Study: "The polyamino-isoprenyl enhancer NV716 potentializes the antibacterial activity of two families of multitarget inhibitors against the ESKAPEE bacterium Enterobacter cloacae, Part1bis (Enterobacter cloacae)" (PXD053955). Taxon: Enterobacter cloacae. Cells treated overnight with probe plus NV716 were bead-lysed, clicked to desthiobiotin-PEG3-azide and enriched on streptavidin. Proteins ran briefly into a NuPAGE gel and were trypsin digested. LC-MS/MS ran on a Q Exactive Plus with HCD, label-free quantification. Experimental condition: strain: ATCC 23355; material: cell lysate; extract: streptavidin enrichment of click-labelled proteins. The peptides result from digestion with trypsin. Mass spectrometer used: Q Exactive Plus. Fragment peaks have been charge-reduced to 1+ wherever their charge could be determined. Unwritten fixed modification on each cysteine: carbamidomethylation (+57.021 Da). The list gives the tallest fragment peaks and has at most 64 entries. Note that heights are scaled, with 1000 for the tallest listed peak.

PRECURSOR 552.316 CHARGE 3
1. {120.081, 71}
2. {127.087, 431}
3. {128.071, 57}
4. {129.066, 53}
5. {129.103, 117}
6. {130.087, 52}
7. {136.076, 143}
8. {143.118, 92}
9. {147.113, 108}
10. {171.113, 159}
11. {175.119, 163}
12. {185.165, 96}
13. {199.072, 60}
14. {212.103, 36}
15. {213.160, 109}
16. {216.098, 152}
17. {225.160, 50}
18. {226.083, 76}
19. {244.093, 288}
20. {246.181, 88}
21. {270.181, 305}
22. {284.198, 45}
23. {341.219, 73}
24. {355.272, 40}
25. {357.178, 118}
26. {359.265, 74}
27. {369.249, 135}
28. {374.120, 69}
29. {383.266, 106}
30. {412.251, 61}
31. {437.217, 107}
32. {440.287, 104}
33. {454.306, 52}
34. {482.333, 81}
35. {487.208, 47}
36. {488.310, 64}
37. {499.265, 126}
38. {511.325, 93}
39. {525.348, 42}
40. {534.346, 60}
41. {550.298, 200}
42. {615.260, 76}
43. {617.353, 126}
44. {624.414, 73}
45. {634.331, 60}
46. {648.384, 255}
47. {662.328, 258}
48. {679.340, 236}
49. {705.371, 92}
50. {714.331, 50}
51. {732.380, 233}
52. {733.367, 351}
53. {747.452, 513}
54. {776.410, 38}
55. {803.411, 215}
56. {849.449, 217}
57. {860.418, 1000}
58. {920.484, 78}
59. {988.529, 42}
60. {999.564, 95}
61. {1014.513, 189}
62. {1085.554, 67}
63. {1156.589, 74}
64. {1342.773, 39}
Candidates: unidentified
Measured neutral mass: 1653.926 Da